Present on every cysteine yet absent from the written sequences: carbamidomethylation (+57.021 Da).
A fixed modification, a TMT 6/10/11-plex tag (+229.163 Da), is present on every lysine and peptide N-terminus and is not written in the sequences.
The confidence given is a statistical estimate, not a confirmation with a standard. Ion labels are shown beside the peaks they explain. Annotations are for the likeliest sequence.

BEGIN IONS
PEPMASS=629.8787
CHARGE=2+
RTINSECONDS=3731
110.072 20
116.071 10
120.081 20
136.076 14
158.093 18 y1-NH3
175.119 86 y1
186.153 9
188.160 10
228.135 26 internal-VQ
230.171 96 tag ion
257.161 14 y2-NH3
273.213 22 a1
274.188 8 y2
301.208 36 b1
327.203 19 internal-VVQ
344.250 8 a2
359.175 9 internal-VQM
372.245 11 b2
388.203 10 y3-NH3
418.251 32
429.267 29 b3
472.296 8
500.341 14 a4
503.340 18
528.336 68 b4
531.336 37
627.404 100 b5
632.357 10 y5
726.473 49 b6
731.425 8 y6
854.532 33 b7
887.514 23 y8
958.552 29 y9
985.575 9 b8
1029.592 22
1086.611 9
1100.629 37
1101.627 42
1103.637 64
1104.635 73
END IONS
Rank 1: AAGVVVQMVR, probability 99%
Intensity explained: 63% | Cleavages seen: 9 of 9 | Protein: RuvB-like helicase 2 (rept, Q9V3K3) | Measured neutral mass: 1257.743 Da | Residues the ladder does not order: none

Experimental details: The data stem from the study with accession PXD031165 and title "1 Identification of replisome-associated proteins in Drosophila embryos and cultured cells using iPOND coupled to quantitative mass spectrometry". Sample source (organism): Drosophila melanogaster. Sample details: extract: iPOND streptavidin pull-down of EdU-labelled nascent chromatin; multiplexed conditions: EdU pulse and thymidine chase replicates. Digestion protease: trypsin. Fragmented by HCD.